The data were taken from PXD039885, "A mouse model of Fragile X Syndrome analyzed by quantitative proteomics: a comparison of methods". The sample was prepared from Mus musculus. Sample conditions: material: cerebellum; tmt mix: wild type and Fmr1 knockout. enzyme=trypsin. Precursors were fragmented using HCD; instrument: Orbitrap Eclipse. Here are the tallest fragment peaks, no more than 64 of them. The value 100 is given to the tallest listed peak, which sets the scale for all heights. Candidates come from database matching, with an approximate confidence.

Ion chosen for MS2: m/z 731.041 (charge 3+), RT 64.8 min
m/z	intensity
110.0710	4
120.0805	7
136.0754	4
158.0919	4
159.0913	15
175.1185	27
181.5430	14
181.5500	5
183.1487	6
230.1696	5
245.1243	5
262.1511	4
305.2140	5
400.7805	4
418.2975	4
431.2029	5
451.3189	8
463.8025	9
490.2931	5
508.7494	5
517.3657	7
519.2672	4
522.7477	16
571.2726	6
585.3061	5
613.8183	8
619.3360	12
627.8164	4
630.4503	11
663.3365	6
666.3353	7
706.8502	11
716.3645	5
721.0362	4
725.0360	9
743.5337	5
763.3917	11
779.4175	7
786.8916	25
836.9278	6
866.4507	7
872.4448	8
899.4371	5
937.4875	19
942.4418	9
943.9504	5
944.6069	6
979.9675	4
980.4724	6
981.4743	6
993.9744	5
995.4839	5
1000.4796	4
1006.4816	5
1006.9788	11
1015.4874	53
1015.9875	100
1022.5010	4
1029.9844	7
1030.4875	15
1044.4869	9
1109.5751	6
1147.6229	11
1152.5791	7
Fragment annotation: nothing assigned
Candidate: unidentified
Observed mass: 2190.101 Da